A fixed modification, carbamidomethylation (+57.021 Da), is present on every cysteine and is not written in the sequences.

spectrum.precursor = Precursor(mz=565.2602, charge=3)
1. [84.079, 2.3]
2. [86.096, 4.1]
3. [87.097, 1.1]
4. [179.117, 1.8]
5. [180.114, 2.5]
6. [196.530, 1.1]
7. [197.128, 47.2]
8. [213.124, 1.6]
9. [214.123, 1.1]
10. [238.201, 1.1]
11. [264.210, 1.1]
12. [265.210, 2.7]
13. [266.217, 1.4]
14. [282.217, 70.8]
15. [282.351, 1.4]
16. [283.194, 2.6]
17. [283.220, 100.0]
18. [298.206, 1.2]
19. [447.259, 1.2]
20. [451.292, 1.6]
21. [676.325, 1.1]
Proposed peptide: [Gln->pyro-Glu]-QCAVKQYQNAEDTR [tentative]
Neutral mass: 1692.759 Da
Peak labels: y11++ at 676.325

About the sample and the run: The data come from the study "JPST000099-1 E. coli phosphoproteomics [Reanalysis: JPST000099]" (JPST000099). Sample source (organism): Escherichia coli. Experimental condition: extract: phosphopeptide enrichment. The protein sample was treated with trypsin for digestion. The mass spectrometer used for acquisition was TripleTOF 5600.